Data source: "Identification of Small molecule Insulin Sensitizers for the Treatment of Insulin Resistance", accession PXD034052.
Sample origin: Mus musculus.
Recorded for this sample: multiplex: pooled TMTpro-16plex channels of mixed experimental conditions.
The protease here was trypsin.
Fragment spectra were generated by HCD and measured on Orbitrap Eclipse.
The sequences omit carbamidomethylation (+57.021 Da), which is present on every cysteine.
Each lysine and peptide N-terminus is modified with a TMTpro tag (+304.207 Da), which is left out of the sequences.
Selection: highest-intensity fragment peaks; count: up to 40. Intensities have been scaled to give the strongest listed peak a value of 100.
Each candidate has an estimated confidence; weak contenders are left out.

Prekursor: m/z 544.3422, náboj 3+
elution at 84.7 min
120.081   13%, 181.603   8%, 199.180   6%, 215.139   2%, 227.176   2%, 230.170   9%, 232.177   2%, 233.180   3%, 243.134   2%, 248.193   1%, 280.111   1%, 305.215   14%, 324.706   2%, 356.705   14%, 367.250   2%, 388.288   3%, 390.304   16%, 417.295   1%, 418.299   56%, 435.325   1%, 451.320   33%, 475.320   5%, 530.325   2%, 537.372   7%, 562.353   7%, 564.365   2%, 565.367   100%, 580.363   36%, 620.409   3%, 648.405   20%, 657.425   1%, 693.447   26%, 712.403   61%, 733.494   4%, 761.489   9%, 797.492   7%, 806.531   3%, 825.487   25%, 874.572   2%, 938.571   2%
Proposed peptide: LFM(+15.99)LLLEK - 0.99
Modifications: oxidation on M3; Theoretical neutral mass: 1630.0025 Da; Matched intensity: 87%; Bond coverage: 7 of 7; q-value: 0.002; Observed mass: 1630.005 Da; Order taken from the database: none
Fragment matches: 120.081 Imm-F, 199.180 int. LL-CO, 215.139 int. LE-CO, 227.176 int. LL, 243.134 int. LE, 305.215 intact tag, 390.304 a1, 418.299 b1, 451.320 y1, 537.372 a2, 562.353 y2-H2O, 565.367 b2, 580.363 y2, 648.405 b3-CH4SO, 693.447 y3, 712.403 b3, 761.489 b4-CH4SO, 797.492 a4, 806.531 y4, 825.487 b4, 874.572 b5-CH4SO, 938.571 b5